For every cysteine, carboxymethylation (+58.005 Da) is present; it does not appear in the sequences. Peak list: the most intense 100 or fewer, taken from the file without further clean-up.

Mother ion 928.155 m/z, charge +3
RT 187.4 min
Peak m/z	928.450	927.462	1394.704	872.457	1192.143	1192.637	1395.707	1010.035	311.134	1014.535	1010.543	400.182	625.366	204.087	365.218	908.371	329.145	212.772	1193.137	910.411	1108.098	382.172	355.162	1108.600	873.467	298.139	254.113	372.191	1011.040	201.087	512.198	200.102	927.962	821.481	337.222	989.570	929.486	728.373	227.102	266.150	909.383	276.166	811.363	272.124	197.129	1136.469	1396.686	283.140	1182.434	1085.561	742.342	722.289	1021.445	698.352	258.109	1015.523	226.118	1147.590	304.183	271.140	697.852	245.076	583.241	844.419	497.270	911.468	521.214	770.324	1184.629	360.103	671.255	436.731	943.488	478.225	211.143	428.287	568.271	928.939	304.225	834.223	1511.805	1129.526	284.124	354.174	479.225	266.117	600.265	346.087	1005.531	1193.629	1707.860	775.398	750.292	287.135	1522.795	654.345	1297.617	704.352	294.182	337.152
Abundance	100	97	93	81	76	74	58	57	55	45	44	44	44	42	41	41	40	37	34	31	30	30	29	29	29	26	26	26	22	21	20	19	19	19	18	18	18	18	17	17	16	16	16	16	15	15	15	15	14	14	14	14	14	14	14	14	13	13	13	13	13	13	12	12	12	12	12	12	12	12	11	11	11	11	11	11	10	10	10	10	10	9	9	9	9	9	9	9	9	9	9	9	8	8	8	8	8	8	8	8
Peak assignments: y9 at 775.398; y10 +P at 872.457; y10^2+ at 436.731; y11 +A at 943.488; y12 +A at 1014.535; y16 at 1394.704; y16^2+ at 697.852; y17 +K at 1522.795; y19 +GQ at 1707.860; y22^2+ +PLT at 1010.035; y24^2+ +PV at 1108.098; y26^2+ +PA at 1192.143; b2 +EA at 201.087; b3 +A at 272.124; b4 +G at 329.145; b5 +A at 400.182; b7 +PA at 568.271; b3-18 at 254.113; b4-18 at 311.134; b5-18 at 382.172; b20-18^2+ at 911.468; internal-AAG at 200.102; internal-GAP at 226.118; internal-ADA at 258.109; internal-PAP at 266.150; internal-AAGA at 271.140; internal-APGG at 283.140; internal-PAD at 284.124; internal-TGQ at 287.135; internal-PVP at 294.182; internal-PADA at 355.162; internal-PAPV at 365.218; internal-PLTGQ at 497.270; internal-PLTGQK at 625.366; y16^2+ isotope at 698.352; y10 isotope at 873.467; y22^2+ isotope at 1010.543; y22^2+ 2nd isotope at 1011.040; y24^2+ isotope at 1108.600; y26^2+ isotope at 1192.637; y26^2+ 2nd isotope at 1193.137; y26^2+ 3rd isotope at 1193.629; y16 isotope at 1395.707
Assignment: EAAGAPAPVPLTGQKPPADAAPGGGTGALSR, 90%
Share of listed intensity explained: 55% | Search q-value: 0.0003 | Species: Callithrix jacchus | Neutral mass: 2781.443 Da | Order taken from the database: E1-A2, P6-A7, P8-V9, P10-T12, G13-Q14, P16-D19, G23-R31

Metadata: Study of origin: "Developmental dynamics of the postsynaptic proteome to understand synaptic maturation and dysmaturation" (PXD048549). Species listed for the study: Callithrix jacchus and Mus musculus. The sample: health: normal; time: adult; extract: postsynaptic density fraction. Digestion protease: trypsin. Mass spectrometer Q Exactive HF-X, fragmentation HCD.